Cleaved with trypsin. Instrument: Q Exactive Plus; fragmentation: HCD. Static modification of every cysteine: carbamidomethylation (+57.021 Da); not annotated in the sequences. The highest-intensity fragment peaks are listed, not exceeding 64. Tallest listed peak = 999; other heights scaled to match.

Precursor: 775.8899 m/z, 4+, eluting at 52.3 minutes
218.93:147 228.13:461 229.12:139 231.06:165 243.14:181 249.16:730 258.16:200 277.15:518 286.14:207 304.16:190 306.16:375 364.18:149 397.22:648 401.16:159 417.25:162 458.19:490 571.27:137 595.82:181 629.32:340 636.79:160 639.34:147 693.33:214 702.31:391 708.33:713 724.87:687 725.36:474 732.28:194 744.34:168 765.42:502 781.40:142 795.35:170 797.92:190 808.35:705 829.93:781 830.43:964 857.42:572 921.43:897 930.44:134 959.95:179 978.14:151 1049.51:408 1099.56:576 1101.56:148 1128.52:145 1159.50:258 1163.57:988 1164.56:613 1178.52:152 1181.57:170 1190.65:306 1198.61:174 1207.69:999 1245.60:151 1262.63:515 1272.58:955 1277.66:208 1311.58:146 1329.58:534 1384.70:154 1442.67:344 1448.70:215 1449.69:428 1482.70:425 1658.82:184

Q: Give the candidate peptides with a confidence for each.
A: AVDDLNLHSYSNLPIWVNKLDM(ox)EIER (0.99)

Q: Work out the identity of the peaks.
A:
- b3, 286.14
- y2, 304.16
- int. PIW, 397.22
- b4, 401.16
- y3, 417.25
- int. DDLN, 458.19
- y15 3+, 629.32
- y5, 693.33
- y11 2+, 724.87
- y6-CH4SO, 744.34
- y12 2+, 781.40
- y13-CH4SO 2+, 797.92
- y6, 808.35
- y13 2+, 829.93
- y7, 921.43
- y8, 1049.51
- y9-CH4SO, 1099.56
- b10, 1128.52
- y9, 1163.57
- y10-NH3, 1245.60
- y10, 1262.63
- b12-H2O, 1311.58
- b12, 1329.58
- y11-CH4SO, 1384.70
- b13, 1442.67
- y11, 1448.70
- y13, 1658.82